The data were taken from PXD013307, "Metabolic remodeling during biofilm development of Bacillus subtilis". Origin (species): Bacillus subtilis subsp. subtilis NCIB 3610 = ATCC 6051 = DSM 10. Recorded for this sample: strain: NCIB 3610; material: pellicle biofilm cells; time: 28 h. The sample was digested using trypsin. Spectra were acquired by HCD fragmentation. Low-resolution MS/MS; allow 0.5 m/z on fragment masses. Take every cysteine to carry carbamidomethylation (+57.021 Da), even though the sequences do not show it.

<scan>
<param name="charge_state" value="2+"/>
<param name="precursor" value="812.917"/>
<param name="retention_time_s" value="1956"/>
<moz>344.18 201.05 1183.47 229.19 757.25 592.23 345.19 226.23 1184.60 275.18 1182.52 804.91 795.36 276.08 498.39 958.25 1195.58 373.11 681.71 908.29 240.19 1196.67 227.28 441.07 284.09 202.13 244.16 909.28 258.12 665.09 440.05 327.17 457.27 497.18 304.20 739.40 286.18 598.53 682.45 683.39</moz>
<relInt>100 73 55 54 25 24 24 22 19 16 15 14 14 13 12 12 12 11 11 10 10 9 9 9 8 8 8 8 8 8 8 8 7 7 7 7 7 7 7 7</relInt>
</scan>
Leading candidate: DIDVPKFEYNEKK (prob. 99%)
Modified residues: none | Backbone bonds with an ion: 4 of 12 | Protein's organism: Bacillus subtilis
Fragment matches: 201.05 (a2) | 229.19 (b2) | 258.12 (y2-NH3) | 275.18 (y2) | 327.17 (b3-NH3) | 344.18 (b3) | 592.23 (y9(2+)) | 1182.52 (y9)